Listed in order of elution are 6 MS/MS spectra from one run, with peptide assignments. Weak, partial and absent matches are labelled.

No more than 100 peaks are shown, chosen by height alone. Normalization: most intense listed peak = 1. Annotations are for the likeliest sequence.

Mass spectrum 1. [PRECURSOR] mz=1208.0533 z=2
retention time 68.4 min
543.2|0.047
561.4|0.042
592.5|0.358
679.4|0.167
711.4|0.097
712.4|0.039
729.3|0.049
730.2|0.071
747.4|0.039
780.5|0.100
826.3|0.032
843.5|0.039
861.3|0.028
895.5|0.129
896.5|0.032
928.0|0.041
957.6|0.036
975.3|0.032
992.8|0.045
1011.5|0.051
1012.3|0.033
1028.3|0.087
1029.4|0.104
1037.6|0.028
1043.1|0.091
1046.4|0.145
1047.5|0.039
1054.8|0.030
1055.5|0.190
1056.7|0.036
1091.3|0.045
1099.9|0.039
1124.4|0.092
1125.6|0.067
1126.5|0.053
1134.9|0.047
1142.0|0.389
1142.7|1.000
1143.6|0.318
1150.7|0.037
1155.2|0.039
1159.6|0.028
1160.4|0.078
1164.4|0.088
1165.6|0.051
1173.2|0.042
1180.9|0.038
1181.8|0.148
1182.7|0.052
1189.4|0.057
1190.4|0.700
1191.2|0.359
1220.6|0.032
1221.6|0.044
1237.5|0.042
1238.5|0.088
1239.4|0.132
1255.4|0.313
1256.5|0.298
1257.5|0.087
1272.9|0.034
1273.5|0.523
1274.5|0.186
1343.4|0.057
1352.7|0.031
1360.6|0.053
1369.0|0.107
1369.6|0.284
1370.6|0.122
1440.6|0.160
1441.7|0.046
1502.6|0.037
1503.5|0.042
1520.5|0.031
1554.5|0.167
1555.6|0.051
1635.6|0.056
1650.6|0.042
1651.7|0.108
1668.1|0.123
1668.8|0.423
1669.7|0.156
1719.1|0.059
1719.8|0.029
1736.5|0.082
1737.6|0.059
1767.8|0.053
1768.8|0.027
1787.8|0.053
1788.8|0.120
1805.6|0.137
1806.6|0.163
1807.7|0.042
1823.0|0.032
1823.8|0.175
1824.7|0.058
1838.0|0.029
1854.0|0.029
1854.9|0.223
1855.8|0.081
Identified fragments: y10 1142.7; b12 1273.5; y15 1668.8; y5 592.5; y10 isotope 1143.6; y11 or b12-H2O 1255.4; y12 1369.6; y17 1854.9; y9 1055.5; b12 isotope 1274.5; b17 1823.8; y6 679.4; y13 1440.6; y15 isotope 1669.7; b10 1046.4; y8 895.5; y12 isotope 1370.6; y15-NH3 1651.7; b10-NH3 1029.4; y7 780.5; y10-H2O 1124.4; y19^2+ 1043.1; b10-H2O 1028.3; y17 isotope 1855.8; b11 1160.4; b7-NH3 730.2; y10-H2O isotope 1125.6; b17 isotope 1824.7; b13-NH3 1343.4; b15 1635.6; y16 1767.8; b13 1360.6; b7-H2O 729.3; b5-H2O 543.2; y13 isotope 1441.7; b14-NH3 1503.5; y17^2+ 928.0; b10 isotope 1047.5; y20^2+ 1099.9; b14-H2O 1502.6; y9 isotope 1056.7; y8 isotope 896.5; b9 975.3; y12-NH3 1352.7; b14 1520.5; y9-H2O 1037.6; b8 861.3; y16 isotope 1768.8
Peptide call: DTNTESVNNANISC(cam)DTSPLQTK(+6) (very strong, 99%)
Mods: carbamidomethylation on C14 and a heavy SILAC label on K22; Elemental formula: C89[13C]6H157N29O42S; Error: -1.8 ppm; Bonds covered: 15 of 21; Order not shown by the fragments: D1-T2, T4-E5, P18-K22

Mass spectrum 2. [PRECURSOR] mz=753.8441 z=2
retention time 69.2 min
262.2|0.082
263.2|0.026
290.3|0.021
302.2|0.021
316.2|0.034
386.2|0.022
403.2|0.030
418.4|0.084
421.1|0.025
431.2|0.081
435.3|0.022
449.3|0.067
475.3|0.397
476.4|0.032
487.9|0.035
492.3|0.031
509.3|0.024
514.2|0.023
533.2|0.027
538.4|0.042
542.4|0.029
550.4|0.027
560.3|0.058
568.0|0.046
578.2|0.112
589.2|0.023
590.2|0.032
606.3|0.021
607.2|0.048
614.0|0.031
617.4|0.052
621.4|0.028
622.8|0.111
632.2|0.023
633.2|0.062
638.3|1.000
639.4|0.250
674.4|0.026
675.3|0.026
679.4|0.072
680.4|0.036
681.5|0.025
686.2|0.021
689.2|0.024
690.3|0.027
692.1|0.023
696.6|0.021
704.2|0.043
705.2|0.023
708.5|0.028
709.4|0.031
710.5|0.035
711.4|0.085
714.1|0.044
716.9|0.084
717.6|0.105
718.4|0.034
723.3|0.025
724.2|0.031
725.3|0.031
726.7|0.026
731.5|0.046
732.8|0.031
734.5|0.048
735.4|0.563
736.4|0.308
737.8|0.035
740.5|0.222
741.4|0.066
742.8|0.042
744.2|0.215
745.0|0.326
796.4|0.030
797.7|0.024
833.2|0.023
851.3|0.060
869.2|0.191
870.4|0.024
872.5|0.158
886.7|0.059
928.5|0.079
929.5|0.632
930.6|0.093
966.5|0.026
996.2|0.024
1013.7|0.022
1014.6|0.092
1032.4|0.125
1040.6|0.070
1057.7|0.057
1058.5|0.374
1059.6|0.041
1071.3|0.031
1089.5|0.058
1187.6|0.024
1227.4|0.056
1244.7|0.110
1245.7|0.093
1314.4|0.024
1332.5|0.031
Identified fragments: y9 929.5; y10 1058.5; precursor-H2O^2+ 745.0; y8 872.5; b5 578.2; y12^2+ 622.8; y12 1244.7; y12 isotope 1245.7; y9 isotope 930.6; b4-H2O 431.2; y10-H2O 1040.6; b4 449.3; b5-H2O 560.3; b6-H2O 617.4; a6 607.2; y10 isotope 1059.6; a4 421.1; y11 1187.6; b3-H2O 302.2
Peptide call: FDGEEGLDYGGVSR(+6) (weak, 60%)

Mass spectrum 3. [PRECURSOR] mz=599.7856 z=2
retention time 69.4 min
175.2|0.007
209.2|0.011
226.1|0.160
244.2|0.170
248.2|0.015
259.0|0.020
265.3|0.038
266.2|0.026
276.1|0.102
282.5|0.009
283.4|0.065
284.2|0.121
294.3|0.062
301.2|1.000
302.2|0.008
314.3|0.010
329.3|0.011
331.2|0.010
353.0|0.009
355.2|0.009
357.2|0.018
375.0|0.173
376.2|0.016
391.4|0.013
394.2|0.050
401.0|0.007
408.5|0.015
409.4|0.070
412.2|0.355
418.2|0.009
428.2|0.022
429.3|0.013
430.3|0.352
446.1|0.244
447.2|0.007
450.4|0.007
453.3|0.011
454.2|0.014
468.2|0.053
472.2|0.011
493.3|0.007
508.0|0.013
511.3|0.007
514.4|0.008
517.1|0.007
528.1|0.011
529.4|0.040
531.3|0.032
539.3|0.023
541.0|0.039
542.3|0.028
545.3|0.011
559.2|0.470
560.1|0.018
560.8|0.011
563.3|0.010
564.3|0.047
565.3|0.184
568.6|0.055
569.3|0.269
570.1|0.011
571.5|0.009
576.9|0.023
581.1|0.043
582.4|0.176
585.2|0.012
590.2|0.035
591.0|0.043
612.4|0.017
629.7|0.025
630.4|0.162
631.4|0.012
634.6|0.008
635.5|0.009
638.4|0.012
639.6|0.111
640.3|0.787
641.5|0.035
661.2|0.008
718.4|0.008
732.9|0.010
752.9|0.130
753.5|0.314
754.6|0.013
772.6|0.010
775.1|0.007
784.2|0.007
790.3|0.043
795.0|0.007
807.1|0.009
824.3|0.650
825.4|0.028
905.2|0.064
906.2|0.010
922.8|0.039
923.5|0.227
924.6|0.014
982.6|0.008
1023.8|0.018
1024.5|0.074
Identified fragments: y5 640.3; y7 824.3; b5 559.2; y6 753.5; y4 569.3; b4 446.1; y8 923.5; b3 375.0; b6 630.4; b2 276.1; y3 409.4; b8 905.2; y2 294.3; b7 790.3; precursor-H2O^2+ 591.0; y5 isotope 641.5; a5 531.3; y7 isotope 825.4; b4-H2O 428.2; b5 isotope 560.1; b3 isotope 376.2; y8 isotope 924.6; y6 isotope 754.6; b6 isotope 631.4; b8 isotope 906.2; b4 isotope 447.2
Peptide call: DC(cam)VAIAC(cam)DLR(+6) (very strong, 99%)
Mods: carbamidomethylation on C2, carbamidomethylation on C7 and a heavy SILAC label on R10; Elemental formula: C41[13C]6H81N15O17S2; Error: -0.9 ppm; Bonds covered: 7 of 9; Order not shown by the fragments: D1-C2, L9-R10

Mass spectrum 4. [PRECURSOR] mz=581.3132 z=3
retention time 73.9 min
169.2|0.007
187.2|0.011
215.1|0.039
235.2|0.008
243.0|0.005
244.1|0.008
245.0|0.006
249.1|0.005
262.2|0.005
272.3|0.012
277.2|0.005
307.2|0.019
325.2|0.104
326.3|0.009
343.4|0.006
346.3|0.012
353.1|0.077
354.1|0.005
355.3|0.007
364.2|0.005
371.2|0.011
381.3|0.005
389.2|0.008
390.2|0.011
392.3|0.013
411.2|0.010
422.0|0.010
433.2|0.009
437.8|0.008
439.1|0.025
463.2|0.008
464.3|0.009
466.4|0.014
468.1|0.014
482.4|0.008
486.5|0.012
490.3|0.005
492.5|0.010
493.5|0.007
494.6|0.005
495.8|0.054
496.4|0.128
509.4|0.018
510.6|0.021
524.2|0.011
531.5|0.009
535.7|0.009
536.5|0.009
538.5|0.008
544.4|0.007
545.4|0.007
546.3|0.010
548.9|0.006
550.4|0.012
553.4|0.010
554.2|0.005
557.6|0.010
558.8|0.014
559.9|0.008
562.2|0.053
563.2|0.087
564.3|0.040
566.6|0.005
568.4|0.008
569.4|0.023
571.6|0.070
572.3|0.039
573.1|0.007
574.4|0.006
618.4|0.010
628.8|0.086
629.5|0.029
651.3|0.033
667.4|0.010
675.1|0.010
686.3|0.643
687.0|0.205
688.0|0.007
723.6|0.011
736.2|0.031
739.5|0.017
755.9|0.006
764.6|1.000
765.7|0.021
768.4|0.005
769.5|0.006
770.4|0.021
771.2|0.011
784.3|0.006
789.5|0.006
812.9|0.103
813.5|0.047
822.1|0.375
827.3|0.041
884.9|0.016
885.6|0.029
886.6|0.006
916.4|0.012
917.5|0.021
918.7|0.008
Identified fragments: y14^2+ 764.6; y12^2+ 686.3; y15^2+ 822.1; y15-H2O^2+ 812.9; y11^2+ 628.8; b4-H2O 353.1; b2 215.1; y13^2+ 736.2; b4-H2O isotope 354.1
Peptide call: VDGVDGEVELDDK(+6)LVK(+6) (strong, 90%)
Mods: a heavy SILAC label on K13 and a heavy SILAC label on K16; Elemental formula: C62[13C]12H124N18O29; Error: -0.4 ppm; Bonds covered: 5 of 15; Order not shown by the fragments: G6-K16

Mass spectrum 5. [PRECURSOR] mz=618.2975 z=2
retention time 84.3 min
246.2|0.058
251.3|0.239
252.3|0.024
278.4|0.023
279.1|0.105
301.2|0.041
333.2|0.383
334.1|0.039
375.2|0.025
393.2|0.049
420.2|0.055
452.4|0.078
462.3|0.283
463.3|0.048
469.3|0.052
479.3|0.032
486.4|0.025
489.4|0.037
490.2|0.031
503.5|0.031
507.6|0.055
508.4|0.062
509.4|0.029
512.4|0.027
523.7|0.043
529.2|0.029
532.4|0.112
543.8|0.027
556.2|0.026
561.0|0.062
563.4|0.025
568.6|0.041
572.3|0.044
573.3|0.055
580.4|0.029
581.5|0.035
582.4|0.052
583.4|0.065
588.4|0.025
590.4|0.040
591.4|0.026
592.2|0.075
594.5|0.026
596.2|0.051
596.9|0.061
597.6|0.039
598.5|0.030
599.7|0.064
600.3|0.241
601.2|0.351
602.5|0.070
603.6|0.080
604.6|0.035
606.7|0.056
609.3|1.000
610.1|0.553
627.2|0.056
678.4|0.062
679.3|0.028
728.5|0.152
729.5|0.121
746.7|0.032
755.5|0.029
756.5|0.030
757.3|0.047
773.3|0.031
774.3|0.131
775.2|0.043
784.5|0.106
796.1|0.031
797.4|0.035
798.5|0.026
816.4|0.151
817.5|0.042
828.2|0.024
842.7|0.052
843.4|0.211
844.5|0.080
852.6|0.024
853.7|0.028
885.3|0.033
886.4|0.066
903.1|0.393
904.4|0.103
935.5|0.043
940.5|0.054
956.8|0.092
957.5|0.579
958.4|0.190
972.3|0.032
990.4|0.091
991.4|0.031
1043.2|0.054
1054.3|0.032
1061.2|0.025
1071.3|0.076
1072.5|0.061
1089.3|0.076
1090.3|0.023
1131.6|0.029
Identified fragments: precursor-H2O^2+ 609.3; y8 957.5; a2 251.3; y7 843.4; y8 isotope 958.4; y6 728.5; b2 279.1; y7 isotope 844.5; y8-NH3 940.5; b3 393.2
Peptide call: DYNDLFESVK(+6) (strong, 95%)
Mods: a heavy SILAC label on K10; Elemental formula: C49[13C]6H80N12O20; Error: -0.7 ppm; Bonds covered: 3 of 9; Order not shown by the fragments: D1-Y2, L5-K10

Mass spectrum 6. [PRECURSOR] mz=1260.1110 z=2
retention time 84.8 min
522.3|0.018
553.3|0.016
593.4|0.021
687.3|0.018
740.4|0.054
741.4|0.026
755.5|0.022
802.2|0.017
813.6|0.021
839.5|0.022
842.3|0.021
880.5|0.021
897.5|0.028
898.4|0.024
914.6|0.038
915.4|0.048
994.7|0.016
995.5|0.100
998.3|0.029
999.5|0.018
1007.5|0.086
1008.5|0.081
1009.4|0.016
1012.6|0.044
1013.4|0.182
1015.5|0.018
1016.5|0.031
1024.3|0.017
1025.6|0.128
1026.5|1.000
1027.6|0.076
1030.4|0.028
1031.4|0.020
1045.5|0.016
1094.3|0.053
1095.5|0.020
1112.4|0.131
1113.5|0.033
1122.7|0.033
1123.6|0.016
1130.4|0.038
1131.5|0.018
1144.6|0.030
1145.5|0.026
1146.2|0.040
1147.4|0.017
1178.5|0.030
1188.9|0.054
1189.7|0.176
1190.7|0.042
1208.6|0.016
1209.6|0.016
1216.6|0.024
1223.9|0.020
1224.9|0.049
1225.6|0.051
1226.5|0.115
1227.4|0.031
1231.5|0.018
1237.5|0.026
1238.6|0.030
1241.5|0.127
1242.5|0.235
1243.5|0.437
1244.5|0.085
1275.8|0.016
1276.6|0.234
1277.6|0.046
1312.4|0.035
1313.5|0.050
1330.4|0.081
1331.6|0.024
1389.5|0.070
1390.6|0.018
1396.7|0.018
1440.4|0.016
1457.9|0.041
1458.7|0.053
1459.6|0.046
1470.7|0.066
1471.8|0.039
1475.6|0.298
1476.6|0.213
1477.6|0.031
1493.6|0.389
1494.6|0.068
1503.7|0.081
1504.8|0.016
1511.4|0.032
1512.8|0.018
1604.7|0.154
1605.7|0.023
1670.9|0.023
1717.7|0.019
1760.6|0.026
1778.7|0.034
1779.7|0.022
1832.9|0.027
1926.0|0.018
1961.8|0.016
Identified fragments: y10 1026.5; b11 1243.5; b13 1493.6; b13-H2O 1475.6; y12 1276.6; y11 1189.7; y15 1604.7; b10-H2O 1112.4; b11-NH3 1226.5; b11 isotope 1244.5; b12 1330.4; y14 1503.7; y10 isotope 1027.6; y13 1389.5; b13 isotope 1494.6; b11-H2O 1225.6; b12-NH3 1313.5; b8 915.4; y12 isotope 1277.6; y11 isotope 1190.7; y21^2+ 1146.2; b10 1130.4; b9 1016.5; b11-NH3 isotope 1227.4; b9-H2O 998.3; b8-H2O 897.5; y17 1832.9; b12 isotope 1331.6; y15 isotope 1605.7; y7 755.5; y8 842.3; b10 isotope 1131.5; y13 isotope 1390.6; y14 isotope 1504.8; y5 553.3
Peptide call: DISNQEDITNISYPSSSDSVLTK(+6) (very strong, 99%)
Mods: a heavy SILAC label on K23; Elemental formula: C99[13C]6H169N27O44; Error: +2.2 ppm; Bonds covered: 11 of 22; Order not shown by the fragments: D1-I2, S3-E6, D7-I8, P14-S15, S17-D18, S19-K23

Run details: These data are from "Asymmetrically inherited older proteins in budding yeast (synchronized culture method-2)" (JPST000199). The sample was prepared from Saccharomyces cerevisiae. Sample details: run type: fraction series; material: daughter cells; time: one synchronized cell cycle from virgin G1 cells; fraction: 1. Proteolysis: trypsin. Spectra from LTQ Orbitrap. Expect fragment mass errors of up to 0.5 m/z.